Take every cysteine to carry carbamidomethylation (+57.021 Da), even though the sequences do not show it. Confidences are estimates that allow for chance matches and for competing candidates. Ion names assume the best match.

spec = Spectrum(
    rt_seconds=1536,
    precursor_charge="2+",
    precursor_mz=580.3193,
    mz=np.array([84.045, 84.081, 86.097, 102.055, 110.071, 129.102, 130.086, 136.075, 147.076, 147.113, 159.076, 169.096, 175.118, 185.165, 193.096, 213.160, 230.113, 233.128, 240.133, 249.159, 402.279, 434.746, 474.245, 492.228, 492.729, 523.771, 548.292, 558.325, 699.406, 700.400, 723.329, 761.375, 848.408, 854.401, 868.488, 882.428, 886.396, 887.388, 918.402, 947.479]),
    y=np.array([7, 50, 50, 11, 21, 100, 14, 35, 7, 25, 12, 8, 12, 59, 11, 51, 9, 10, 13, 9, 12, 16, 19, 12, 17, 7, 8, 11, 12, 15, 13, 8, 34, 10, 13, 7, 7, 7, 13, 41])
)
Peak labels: 147.113 (y1), 402.279 (y3), 761.375 (y6), 848.408 (y7), 947.479 (y8), 474.245 (y8++), 523.771 (y9++), 213.160 (b2), 129.102 (y1-H2O), 130.086 (y1-NH3), 185.165 (a2), 84.045 (immonium E-H2O), 84.081 (immonium K-NH3), 86.097 (immonium L/I), 102.055 (immonium E)
Potential peptides: {"LVVSEDDVRK": 0.99}
Mods: none
Matched intensity: 61%
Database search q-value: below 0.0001
Source protein: Selenide, water dikinase (A0A7M7TD90)
Protein positions: 257-266
Protein's organism: Nasonia vitripennis

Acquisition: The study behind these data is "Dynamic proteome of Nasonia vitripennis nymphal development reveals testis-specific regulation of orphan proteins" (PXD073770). Sample from Nasonia vitripennis. For digestion, trypsin was used. Spectra from Q Exactive HF.